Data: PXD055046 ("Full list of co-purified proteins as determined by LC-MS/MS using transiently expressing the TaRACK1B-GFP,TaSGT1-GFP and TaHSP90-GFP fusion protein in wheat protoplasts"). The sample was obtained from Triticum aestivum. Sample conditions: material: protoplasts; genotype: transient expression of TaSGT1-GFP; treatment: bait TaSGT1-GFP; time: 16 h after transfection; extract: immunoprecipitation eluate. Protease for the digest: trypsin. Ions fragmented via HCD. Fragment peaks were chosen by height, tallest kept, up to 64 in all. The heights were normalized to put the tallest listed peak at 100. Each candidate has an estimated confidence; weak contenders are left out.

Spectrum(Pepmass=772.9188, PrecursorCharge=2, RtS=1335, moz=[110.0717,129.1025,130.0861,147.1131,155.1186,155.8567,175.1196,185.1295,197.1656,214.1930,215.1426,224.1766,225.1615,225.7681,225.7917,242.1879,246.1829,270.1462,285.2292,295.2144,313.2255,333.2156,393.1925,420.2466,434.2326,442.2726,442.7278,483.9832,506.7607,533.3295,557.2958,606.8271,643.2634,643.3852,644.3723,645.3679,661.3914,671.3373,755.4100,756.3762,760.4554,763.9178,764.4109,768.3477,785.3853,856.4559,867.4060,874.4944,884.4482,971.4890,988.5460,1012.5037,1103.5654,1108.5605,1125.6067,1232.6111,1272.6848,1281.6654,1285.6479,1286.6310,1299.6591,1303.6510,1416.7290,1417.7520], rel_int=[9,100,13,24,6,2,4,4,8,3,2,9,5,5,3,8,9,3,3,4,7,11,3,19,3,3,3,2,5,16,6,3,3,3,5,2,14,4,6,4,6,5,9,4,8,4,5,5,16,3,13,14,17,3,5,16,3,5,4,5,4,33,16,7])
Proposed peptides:
- KLAEDNNVQLSSVK - confident, 99%
Molecular formula: C65H113N19O24 | Theoretical neutral mass: 1543.8206 Da | Matched intensity: 86% | Measured neutral mass: 1543.823 Da | Order taken from the database: none
Matched peaks:
- y1, 147.1131
- y2, 246.1829
- y3, 333.2156
- y4, 420.2466
- y5, 533.3295
- y6, 661.3914
- y7, 760.4554
- y8, 874.4944
- y9, 988.5460
- y10, 1103.5654
- y11, 1232.6111
- y12, 1303.6510
- y13, 1416.7290
- b2, 242.1879
- b3, 313.2255
- b4, 442.2726
- b5, 557.2958
- b6, 671.3373
- b7, 785.3853
- b7(2+), 393.1925
- b8, 884.4482
- b8(2+), 442.7278
- b9, 1012.5037
- b9(2+), 506.7607
- b10, 1125.6067
- b12, 1299.6591
- y1-H2O, 129.1025
- y1-NH3, 130.0861
- y6-H2O, 643.3852
- y6-NH3, 644.3723
- y12-H2O, 1285.6479
- y12-NH3, 1286.6310
- b2-H2O, 224.1766
- b2-NH3, 225.1615
- b3-H2O, 295.2144
- b7-NH3, 768.3477
- b8-NH3, 867.4060
- b10-NH3, 1108.5605
- b12-H2O, 1281.6654
- a2, 214.1930
- a3, 285.2292
- a8, 856.4559
- prec-H2O(2+), 763.9178
- prec-NH3(2+), 764.4109
- LA internal, 185.1295